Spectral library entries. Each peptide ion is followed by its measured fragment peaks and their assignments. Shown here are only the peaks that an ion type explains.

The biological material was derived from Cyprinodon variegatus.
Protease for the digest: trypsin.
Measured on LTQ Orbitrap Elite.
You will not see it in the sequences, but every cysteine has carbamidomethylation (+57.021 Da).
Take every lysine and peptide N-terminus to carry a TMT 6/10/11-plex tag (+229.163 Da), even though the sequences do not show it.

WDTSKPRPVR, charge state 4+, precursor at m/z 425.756
159.092; 26% (W immonium)
175.119; 36% (y1)
230.170; 100% (whole tag)
354.214; 13% (y3-NH3)
371.241; 37% (y3)
531.277; 50% (b2)
607.368; 51% (y5-NH3)
624.393; 20% (y5)
632.325; 12% (b3)
964.626; 13% (y6-NH3)
1048.620; 18% (a5)
1051.658; 12% (y7-NH3)
1076.615; 11% (b5)
1152.707; 16% (y8-NH3)
1169.730; 65% (y8)
1267.734; 28% (y9-NH3)
1284.756; 16% (y9)
1700.001; 64% (precursor)
ID confidence: confident, 99%